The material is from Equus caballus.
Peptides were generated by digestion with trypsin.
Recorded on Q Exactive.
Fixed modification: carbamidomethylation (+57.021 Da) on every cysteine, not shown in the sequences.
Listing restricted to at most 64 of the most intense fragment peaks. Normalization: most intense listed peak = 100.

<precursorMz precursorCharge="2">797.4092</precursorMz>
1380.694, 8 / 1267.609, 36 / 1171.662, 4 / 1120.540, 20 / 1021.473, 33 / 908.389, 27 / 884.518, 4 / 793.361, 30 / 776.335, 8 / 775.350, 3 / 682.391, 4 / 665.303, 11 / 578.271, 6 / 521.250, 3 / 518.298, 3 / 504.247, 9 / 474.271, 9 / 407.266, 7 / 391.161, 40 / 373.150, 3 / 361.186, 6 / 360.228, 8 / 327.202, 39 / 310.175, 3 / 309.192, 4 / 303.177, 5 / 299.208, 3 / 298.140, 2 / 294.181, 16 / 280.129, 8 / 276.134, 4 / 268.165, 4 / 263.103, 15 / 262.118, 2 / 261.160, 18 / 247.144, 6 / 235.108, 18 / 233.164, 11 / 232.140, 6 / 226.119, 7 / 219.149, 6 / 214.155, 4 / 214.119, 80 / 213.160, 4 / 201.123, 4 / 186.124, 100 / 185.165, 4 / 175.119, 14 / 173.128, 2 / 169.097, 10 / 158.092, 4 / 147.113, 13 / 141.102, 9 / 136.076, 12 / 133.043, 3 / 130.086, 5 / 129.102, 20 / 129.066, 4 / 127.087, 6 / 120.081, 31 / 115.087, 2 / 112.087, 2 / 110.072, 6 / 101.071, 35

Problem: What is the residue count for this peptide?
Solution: 15 residues long.

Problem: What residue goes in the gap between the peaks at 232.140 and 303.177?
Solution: A difference of 71.037 is observed; it matches alanine (A), residue mass 71.037.

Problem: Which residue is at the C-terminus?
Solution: It is arginine (R).

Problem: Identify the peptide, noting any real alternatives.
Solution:
  NVIFVIDQSGSMAGR (confidence 99%)

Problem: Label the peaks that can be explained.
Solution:
  175.119 y1
  232.140 y2
  303.177 y3
  521.250 y5
  578.271 y6
  665.303 y7
  793.361 y8
  908.389 y9
  1021.473 y10
  1120.540 y11
  1267.609 y12
  1380.694 y13
  214.119 b2
  327.202 b3
  474.271 b4
  158.092 y1-NH3
  775.350 y8-H2O
  776.335 y8-NH3
  309.192 b3-H2O
  310.175 b3-NH3
  186.124 a2
  299.208 a3
  129.066 AG internal
  185.165 VI-CO internal
  213.160 VI internal
  219.149 FV-CO internal
  233.164 IF-CO internal
  247.144 FV internal
  261.160 IF internal
  360.228 VIF internal
  101.071 imm Q
  112.087 imm R-NH3
  120.081 imm F

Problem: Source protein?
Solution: Inter-alpha-trypsin inhibitor heavy chain 4 (ITIH4, A0A3Q2H3F6), residues 350 to 364.

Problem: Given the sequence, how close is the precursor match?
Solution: The m/z should be 797.4063 in theory, so the error is +3.6 ppm.

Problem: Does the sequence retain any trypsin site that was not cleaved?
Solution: None.

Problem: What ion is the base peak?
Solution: What appears at m/z 186.124 is a2, namely the first 2 residues (NV), charge 1+, minus CO.